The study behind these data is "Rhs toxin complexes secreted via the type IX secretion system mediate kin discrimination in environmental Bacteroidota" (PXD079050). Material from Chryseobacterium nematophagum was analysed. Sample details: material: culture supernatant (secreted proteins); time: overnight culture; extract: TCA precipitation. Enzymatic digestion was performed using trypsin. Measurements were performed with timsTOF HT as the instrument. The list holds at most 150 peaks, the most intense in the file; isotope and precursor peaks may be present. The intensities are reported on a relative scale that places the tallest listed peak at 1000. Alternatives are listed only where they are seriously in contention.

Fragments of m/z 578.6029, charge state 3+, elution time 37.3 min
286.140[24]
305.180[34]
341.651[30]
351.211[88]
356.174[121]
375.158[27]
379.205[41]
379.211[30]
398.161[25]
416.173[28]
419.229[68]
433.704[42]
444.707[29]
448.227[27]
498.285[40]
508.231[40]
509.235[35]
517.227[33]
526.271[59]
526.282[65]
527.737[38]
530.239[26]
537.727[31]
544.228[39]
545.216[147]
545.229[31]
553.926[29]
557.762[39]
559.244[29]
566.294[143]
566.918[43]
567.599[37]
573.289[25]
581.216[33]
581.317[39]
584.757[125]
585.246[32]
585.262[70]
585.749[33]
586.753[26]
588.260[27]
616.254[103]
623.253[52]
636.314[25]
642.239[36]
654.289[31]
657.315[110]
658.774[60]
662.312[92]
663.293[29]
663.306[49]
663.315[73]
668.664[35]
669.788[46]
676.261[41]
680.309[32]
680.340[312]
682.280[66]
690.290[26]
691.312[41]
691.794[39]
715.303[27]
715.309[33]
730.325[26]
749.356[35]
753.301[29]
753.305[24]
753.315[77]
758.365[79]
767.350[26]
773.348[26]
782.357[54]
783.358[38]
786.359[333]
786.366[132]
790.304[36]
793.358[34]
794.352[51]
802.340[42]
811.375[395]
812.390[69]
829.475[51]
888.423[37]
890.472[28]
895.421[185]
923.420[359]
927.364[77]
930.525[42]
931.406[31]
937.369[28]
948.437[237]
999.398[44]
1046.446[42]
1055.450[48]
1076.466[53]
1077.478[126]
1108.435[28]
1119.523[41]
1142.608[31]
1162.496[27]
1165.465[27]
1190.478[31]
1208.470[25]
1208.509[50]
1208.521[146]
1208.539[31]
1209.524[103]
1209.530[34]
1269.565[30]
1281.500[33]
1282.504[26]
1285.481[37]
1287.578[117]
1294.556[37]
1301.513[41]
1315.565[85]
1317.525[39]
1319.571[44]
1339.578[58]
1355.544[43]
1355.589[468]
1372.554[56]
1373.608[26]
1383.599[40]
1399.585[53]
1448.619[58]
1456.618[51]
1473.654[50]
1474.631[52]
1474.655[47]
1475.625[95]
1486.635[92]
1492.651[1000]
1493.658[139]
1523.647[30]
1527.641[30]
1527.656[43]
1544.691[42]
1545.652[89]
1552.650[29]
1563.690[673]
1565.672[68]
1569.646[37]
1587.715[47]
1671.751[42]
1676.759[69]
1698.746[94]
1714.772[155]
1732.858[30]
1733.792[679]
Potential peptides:
#1 GLAHFMEHMNFNGTK, probability 99%
Modified residues: none
Chemical formula: C76H112N22O21S2
Theoretical neutral mass: 1732.7814 Da
Cleavages seen: 14 of 14
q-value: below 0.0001
Residues whose order the peaks leave open: none
Fragment assignments: 1492.651: y12; 1733.792: precursor; 1563.690: y13; 1355.589: y11; 811.375: y7; 923.420: b8; 786.359: b7; 680.340: y6; 948.437: y8; 895.421: a8; 545.216: HFME internal; 1208.521: y10; 566.294: y5; 1493.658: y12 13C; 1077.478: y9; 584.757: b10²⁺; 356.174: AHF internal; 1287.578: a11; 657.315: b6; 1209.524: y10 13C; 1475.625: y12-NH3; 1486.635: b13; 1545.652: y13-H2O; 1315.565: b11; 758.365: a7; 585.262: b10²⁺ 13C; 1676.759: y14; 419.229: y4; 526.282: b5; 782.357: y13²⁺; 1474.631: y12-H2O; 794.352: b14²⁺; 663.306: y6-NH3; 1587.715: b14; 669.788: y11-NH3²⁺; 379.205: b4; 498.285: a5; 527.737: b9²⁺; 1569.646: b14-H2O; 305.180: y3; 793.358: y7-H2O; 1209.530: y10 13C; 715.309: b12²⁺; 931.406: y8-NH3; 416.173: HFM internal; 773.348: y13-H2O²⁺; 530.239: y9-H2O²⁺